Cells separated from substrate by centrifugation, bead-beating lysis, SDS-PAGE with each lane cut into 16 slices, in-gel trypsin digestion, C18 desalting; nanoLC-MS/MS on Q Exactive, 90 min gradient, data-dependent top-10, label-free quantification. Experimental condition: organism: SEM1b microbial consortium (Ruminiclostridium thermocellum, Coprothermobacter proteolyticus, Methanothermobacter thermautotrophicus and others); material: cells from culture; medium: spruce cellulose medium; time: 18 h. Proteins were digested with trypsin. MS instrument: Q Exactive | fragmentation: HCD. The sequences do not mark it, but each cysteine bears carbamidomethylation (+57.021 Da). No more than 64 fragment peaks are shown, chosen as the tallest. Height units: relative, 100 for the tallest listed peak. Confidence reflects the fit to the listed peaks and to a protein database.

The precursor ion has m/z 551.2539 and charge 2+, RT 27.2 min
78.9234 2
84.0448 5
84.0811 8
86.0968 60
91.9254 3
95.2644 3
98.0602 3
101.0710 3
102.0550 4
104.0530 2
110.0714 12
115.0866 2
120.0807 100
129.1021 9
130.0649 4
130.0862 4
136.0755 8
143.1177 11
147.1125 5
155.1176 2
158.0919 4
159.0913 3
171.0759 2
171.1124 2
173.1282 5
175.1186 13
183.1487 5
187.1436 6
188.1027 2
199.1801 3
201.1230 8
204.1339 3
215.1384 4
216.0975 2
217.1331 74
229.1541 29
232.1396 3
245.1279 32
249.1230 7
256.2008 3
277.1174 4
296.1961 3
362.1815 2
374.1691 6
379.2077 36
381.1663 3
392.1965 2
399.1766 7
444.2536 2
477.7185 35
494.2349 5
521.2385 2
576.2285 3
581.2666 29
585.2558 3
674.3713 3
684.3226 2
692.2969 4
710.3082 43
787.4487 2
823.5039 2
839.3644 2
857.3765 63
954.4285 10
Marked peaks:
175.1186  y1
232.1396  y2
379.2077  y3
494.2349  y4
581.2666  y5
710.3082  y6
857.3765  y7
954.4285  y8
477.7185  y8^2+
245.1279  b2
392.1965  b3
521.2385  b4
158.0919  y1-17
362.1815  y3-17
692.2969  y6-18
839.3644  y7-18
217.1331  a2
249.1230  FE-28 internal
277.1174  FE internal
374.1691  PFE internal
576.2285  PFESD internal
84.0448  imm(E-18)
102.0550  imm(E)
120.0807  imm(F)
Sequence: FPFESDFGR, probability 0.99
Molecular formula: C52H68N12O15; Theoretical neutral mass: 1100.4927 Da; Precursor mass error: +0.5 ppm; Explained intensity: 67%; Bonds covered: 8 of 8; Source protein: Bifunctional protein GlmU (glmU, B5Y8K8); Protein positions: 123-131; Taxon: Coprothermobacter proteolyticus; Order taken from the database: none